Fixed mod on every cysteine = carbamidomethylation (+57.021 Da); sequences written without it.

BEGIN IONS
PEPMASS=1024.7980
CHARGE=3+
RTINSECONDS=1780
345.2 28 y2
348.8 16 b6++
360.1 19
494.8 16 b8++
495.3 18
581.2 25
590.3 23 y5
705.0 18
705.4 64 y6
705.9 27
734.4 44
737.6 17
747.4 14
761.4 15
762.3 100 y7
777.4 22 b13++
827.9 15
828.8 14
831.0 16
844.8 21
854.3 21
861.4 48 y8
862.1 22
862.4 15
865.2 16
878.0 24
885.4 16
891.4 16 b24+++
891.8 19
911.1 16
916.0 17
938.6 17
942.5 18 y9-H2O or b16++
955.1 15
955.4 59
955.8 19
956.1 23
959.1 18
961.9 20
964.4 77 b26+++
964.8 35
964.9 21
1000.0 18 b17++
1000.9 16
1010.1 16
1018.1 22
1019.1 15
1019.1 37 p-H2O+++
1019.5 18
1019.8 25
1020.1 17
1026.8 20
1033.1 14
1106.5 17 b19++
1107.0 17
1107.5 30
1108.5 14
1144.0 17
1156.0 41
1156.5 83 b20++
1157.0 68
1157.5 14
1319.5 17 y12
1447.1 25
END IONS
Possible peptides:
1) RAIKQVYEEEYGSSLEDDVVGDTSGYY (good, 90%)
Mods: none | Molecular formula: C134H198N32O51 | Calculated mass: 3071.3884 Da | Error: -5.3 ppm | Matched intensity: 36% | Cleavages seen: 12 of 26 | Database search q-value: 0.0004 | From protein: Annexin A5 (ANXA5, P08758) | Residues whose order the peaks leave open: R1-V6, Y7-E8, E9-S13, S14-L15, E16-D17, D18-V19, T23-S24

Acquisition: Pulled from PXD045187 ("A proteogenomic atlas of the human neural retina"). Source species: Homo sapiens. The peptides result from digestion with chymotrypsin. Tandem mass spectra were obtained on timsTOF Pro 2. Fragment m/z values are accurate only to about 0.5.